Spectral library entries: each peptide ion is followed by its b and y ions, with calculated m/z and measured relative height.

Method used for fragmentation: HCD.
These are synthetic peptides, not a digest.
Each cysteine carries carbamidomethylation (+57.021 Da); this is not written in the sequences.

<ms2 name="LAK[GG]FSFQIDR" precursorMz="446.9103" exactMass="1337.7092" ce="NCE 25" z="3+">
<productMz>175.119 185.128 202.119 266.148 290.146 339.682 403.230 404.721 427.266 456.732 468.751 531.289 574.335 577.801 613.320 661.367 678.357 765.389 808.435 912.457 936.494</productMz>
<rel_int>0.190 0.190 0.040 0.070 0.270 0.080 1.000 0.040 0.130 0.030 0.020 0.890 0.080 0.440 0.260 0.240 0.230 0.240 0.150 0.210 0.050</rel_int>
<annotation>"y1" "b2" "y3^2+" "y4^2+" "y2" "y5^2+" "y3" "b6^2+" "b3" "y7^2+" "b7^2+" "y4" "b4" "y8^2+" "y9^2+" "b5" "y5" "y6" "b6" "y7" "b7"</annotation>
</ms2>

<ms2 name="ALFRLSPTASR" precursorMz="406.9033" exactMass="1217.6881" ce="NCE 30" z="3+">
<productMz>185.128 244.653 262.151 309.664 444.257 488.298 517.791 574.333 601.382 618.321 731.405</productMz>
<rel_int>0.060 0.010 0.010 0.030 0.050 0.040 1.000 0.170 0.030 0.080 0.040</rel_int>
<annotation>"b2" "b4^2+" "y2" "y6^2+" "y8^2+" "b4" "y9^2+" "y10^2+" "b5" "y6" "y7"</annotation>
</ms2>

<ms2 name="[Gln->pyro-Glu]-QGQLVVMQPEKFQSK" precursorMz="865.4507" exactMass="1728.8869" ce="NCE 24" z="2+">
<productMz>147.113 234.145 297.119 362.203 410.203 509.272 608.340 611.318 637.367 660.853 717.395 739.381 792.398 863.462 991.521 1122.561 1221.630 1320.698 1368.698 1496.757</productMz>
<rel_int>0.130 0.160 0.320 0.050 0.600 1.000 0.530 0.170 0.080 0.100 0.100 0.120 0.040 0.820 0.220 0.490 0.560 0.070 0.050 0.060</rel_int>
<annotation>"y1" "y2" "b3" "y3" "b4" "y4" "b6" "y10^2+" "y5" "y11^2+" "y12^2+" "b7" "b14^2+" "y7" "y8" "y9" "y10" "y11" "b12" "b13"</annotation>
</ms2>

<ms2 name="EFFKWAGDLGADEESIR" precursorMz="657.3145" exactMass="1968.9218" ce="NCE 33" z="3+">
<productMz>175.119 277.118 288.203 375.235 424.187 495.249 504.278 552.282 633.320 738.361 748.347 773.878 809.398 819.384 847.413 866.420 876.406 981.446 989.490 1151.552 1161.538 1232.575 1418.655</productMz>
<rel_int>0.260 0.110 0.070 0.290 0.040 0.010 0.390 0.020 0.550 0.050 0.890 0.030 0.050 0.370 0.020 0.020 1.000 0.180 0.100 0.020 0.060 0.040 0.030</rel_int>
<annotation>"y1" "b2" "y2" "y3" "b3" "y9^2+" "y4" "b4" "y5" "b5" "y6" "y14^2+" "b6" "y7" "y15^2+" "b7" "y8" "b8" "y9" "b10" "y11" "y12" "y13"</annotation>
</ms2>

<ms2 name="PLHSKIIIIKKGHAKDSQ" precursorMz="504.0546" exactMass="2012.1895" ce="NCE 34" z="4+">
<productMz>147.076 211.144 234.108 248.121 282.169 338.711 348.203 371.678 395.253 435.235 435.725 451.795 477.230 499.773 548.267 556.005 556.315 563.330 601.691 612.857 639.386 669.399 676.414 685.326 725.941 742.348 789.498 833.504 870.443 902.582 998.538</productMz>
<rel_int>1.000 0.220 0.140 0.050 0.200 0.220 0.220 0.130 0.170 0.110 0.200 0.110 0.140 0.340 0.250 0.080 0.630 0.260 0.400 0.640 0.110 0.460 0.170 0.130 0.170 0.420 0.120 0.100 0.270 0.090 0.140</rel_int>
<annotation>"y1" "b2" "y2" "y7^3+" "b5^2+" "b6^2+" "b3" "y7^2+" "b7^2+" "b4" "y8^2+" "b8^2+" "y4" "y9^2+" "y5" "y15^3+" "y10^2+" "b5" "y16^3+" "y11^2+" "y17^3+" "y12^2+" "b6" "y6" "y13^2+" "y7" "b7" "y15^2+" "y8" "b8" "y9"</annotation>
</ms2>

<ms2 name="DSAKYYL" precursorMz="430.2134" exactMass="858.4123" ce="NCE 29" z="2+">
<productMz>132.102 203.066 274.103 295.165 372.700 402.198 458.229 565.262 586.324 657.361 728.325 744.393</productMz>
<rel_int>1.000 0.350 0.030 0.200 0.040 0.190 0.080 0.520 0.250 0.470 0.400 0.060</rel_int>
<annotation>"y1" "b2" "b3" "y2" "y6^2+" "b4" "y3" "b5" "y4" "y5" "b6" "y6"</annotation>
</ms2>

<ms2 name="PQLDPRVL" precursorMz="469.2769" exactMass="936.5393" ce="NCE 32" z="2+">
<productMz>132.102 226.119 339.203 454.230 484.324 599.351 712.435 840.494</productMz>
<rel_int>0.020 0.200 0.030 0.110 1.000 0.020 0.050 0.090</rel_int>
<annotation>"y1" "b2" "b3" "b4" "y4" "y5" "y6" "y7"</annotation>
</ms2>

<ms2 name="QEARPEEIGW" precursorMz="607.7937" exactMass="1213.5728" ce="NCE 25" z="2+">
<productMz>205.097 258.108 262.119 329.146 375.203 420.696 477.238 485.247 504.245 505.749 711.342 730.341 840.385 886.442 953.469 957.479 1010.490 1086.521</productMz>
<rel_int>0.470 0.070 1.000 0.010 0.110 0.070 0.090 0.080 0.010 0.120 0.040 0.070 0.290 0.040 0.530 0.140 0.350 0.030</rel_int>
<annotation>"y1" "b2" "y2" "b3" "y3" "b7^2+" "b8^2+" "b4" "y4" "b9^2+" "b6" "y6" "b7" "y7" "b8" "y8" "b9" "y9"</annotation>
</ms2>

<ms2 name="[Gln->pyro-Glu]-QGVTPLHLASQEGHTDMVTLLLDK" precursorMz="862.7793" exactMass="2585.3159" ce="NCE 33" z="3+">
<productMz>147.113 262.140 268.129 369.177 375.224 466.230 488.308 579.314 601.392 643.345 671.855 702.440 716.373 719.857 736.377 770.381 801.508 827.895 829.457 843.922 879.441 893.415 900.494 932.549 935.983 942.949 987.526 993.473 1004.512 1047.575 1050.015 1061.054 1109.580 1115.584 1148.623 1244.627 1285.682 1301.648 1342.703</productMz>
<rel_int>0.580 1.000 0.150 0.610 0.650 0.220 0.370 0.050 0.110 0.200 0.090 0.200 0.490 0.200 0.050 0.210 0.120 0.590 0.290 0.080 0.360 0.400 0.220 0.120 0.290 0.300 0.090 0.260 0.270 0.280 0.130 0.060 0.160 0.070 0.320 0.160 0.070 0.240 0.110</rel_int>
<annotation>"y1" "y2" "b3" "b4" "y3" "b5" "y4" "b6" "y5" "y11^2+" "y12^2+" "y6" "b7" "b14^2+" "y13^2+" "b15^2+" "y7" "b16^2+" "b8" "y15^2+" "y16^2+" "b17^2+" "b9" "y8" "y17^2+" "b18^2+" "b10" "b19^2+" "y18^2+" "y9" "b20^2+" "y19^2+" "y20^2+" "b11" "y10" "b12" "y11" "b13" "y12"</annotation>
</ms2>